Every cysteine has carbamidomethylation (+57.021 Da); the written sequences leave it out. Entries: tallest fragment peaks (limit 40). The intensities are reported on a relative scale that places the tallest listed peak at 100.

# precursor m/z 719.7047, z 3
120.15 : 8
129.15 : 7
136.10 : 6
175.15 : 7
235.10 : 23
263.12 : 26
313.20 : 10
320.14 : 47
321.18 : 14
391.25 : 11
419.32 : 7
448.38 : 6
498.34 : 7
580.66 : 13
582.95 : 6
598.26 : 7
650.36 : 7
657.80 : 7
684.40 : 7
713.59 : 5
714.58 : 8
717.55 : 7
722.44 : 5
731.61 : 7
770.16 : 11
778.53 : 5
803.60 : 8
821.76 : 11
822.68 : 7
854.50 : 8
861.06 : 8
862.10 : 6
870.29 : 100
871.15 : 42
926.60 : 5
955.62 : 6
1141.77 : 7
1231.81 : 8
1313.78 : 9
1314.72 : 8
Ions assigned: y4 (448.38) | y7 (717.55) | y8 (854.50) | y9 (955.62) | y10 (1141.77) | y12 (1313.78) | y15++ (821.76) | y16++ (870.29) | y16+++ (580.66) | b2 (263.12) | b3 (320.14) | b4 (419.32) | y1-H2O (129.15) | y16-H2O++ (861.06) | b5-H2O (498.34) | a2 (235.10) | a4 (391.25) | imm F (120.15) | y12 iso1 (1314.72)
Suggested sequence: DFGVPSQLGDWTHGLVSTIK
How sure: near certain, 99%
Next best: n/a
Modifications: none
Formula: C98H149N25O30
Share of listed intensity explained: 63%
Protein match: Sodium/hydrogen exchanger NHE2 (TGME49_299060, A0A125YQE3)
Protein positions: 552-571
Residues whose order the peaks leave open: D1-F2, S6-L8, G9-D10, G14-V16, S17-K20

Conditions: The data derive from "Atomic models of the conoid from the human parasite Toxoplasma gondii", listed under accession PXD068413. The sample is from Toxoplasma gondii. Protease used: trypsin. Tandem mass spectra were obtained on Orbitrap Eclipse. The fragment scans are low resolution (about ±0.5 m/z).